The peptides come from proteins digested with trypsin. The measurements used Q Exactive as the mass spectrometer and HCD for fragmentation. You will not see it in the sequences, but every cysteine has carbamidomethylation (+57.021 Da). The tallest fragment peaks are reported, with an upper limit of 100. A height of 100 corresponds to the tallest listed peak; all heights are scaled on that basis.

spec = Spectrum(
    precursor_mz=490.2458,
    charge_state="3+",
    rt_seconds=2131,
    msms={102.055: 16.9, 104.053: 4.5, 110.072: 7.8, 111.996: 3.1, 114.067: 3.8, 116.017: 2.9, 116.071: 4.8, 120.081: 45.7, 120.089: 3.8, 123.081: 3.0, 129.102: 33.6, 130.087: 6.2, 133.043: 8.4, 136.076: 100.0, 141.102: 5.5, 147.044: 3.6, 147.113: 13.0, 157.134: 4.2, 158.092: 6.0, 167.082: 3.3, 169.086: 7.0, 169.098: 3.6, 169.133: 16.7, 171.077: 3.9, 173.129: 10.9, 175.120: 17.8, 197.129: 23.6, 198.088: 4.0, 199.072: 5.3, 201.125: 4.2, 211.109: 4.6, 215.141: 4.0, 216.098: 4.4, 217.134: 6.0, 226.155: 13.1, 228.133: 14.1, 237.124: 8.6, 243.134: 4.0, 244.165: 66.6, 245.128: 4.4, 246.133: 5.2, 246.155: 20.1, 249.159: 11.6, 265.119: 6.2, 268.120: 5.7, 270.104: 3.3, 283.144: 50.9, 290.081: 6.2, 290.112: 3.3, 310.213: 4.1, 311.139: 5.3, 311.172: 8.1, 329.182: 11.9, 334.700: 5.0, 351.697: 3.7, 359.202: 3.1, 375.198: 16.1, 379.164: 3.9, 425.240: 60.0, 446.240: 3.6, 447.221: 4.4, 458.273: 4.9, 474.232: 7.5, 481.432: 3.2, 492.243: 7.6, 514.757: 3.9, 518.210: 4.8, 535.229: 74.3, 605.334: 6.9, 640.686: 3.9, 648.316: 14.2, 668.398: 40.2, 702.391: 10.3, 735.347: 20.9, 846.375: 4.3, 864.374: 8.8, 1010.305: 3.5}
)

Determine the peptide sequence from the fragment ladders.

The precursor at m/z 490.2458, charge 3+, has a neutral mass of 1467.716 Da.

y-ion series, C-terminus onward, starting at 19.018 (water plus a proton):
y1 175.120: +156.102 = R
y2 246.155: +71.035 = A
y3 375.198: +129.043 = E
y4 535.229: +160.031 = C(+57.02)
y5 648.316: +113.087 = L/I
y6 735.347: +87.031 = S
y7 864.374: +129.027 = E
Taking the last y ion from MH+ leaves 604.35 = a stretch of undetermined residues

b series, N-terminal end first, starting from the mass of a proton (1.007):
b2 228.133: +227.126 = a gap, perhaps A + R, or L/I + N, or Q + V
b3 329.182: +101.049 = T
b4 492.243: +163.061 = Y
b5 605.334: +113.091 = L/I

That gives <gap 227.126>TYLESLCEAR; these steps do not settle the rest. L stands for leucine or isoleucine, which have the same mass.

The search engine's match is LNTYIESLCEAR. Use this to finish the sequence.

LN weighs 227.127, for the gap of 227.126.
The peptide's calculated mass is 1467.703 Da.

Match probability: 90%
Ion assignments: [(102.055, "imm E"), (133.043, "imm C(cam)"), (136.076, "imm Y"), (158.092, "y(1)-17"), (175.120, "y(1)"), (211.109, "b(2)-17"), (228.133, "b(2)"), (246.155, "y(2)"), (268.120, "y(4)^2+"), (311.172, "b(3)-18"), (329.182, "b(3)"), (375.198, "y(3)"), (379.164, "int NTY"), (474.232, "b(4)-18"), (492.243, "b(4)"), (518.210, "y(4)-17"), (535.229, "y(4)"), (605.334, "b(5)"), (648.316, "y(5)"), (735.347, "y(6)"), (846.375, "y(7)-18"), (864.374, "y(7)")]